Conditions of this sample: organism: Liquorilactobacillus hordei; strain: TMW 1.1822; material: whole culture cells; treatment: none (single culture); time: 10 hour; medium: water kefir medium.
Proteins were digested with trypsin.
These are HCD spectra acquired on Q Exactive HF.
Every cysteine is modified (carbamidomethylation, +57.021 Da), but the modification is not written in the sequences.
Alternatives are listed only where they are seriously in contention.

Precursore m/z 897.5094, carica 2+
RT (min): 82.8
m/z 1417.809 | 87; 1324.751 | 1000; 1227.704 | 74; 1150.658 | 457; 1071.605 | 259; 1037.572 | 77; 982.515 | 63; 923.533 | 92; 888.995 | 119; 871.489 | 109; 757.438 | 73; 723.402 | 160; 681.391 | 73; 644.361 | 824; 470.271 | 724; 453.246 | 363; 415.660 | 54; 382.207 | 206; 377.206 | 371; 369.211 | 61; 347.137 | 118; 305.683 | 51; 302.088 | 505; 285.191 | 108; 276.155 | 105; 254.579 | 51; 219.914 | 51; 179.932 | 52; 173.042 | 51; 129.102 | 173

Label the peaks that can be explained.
{"y1-H2O": 129.102, "y2": 276.155, "b3": 285.191, "int(PGIT)": 369.211, "y3": 377.206, "b4-NH3": 382.207, "b5-NH3": 453.246, "b5": 470.271, "y6": 644.361, "y7": 757.438, "y8": 871.489, "precursor-NH3 2+": 888.995, "b10": 923.533, "b11": 1037.572, "y10": 1071.605, "b12": 1150.658, "y12": 1227.704, "y13": 1324.751, "b15": 1417.809}

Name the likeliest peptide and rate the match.
KGVNAPGVSINLPGITEK
Probability: 99%
Other contenders: none found

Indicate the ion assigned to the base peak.
For m/z 1324.751, the assignment is y13: the last 13 residues (PGVSINLPGITEK), charge 1+.